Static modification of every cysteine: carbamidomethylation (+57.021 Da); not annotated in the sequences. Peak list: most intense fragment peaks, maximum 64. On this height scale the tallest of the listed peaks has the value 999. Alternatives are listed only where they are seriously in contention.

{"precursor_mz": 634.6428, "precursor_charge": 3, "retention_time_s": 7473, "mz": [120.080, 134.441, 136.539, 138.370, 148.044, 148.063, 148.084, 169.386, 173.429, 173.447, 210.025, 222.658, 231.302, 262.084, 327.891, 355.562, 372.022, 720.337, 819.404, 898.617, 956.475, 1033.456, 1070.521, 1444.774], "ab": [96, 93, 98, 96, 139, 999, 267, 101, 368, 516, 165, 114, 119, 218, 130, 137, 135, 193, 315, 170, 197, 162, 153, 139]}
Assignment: TCLLEDTLHVVDMEAR
Certainty: 90%
Modifications: only the fixed ones | Monoisotopic mass: 1900.9023 Da | Precursor error: +2.3 ppm | Matched intensity: 18% | Cleavages seen: 4 of 15 | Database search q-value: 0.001 | Source protein: Probable tubulin polyglutamylase TTLL9 (Ttll9, A2APC3) | Residues: 380-395 | Species: Mus musculus | Residues whose order the peaks leave open: T1-C2, L3-L8, V11-R16
Annotated peaks: 819.404 -> y(7), 262.084 -> b(2), 956.475 -> y(8), 720.337 -> y(6)

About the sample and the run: Biological source: Mus musculus. Sample conditions: material: testis lysate; treatment: SLX/SLXL1 antibody immunoprecipitation. Peptides were produced with trypsin as the protease. Fragmentation by HCD.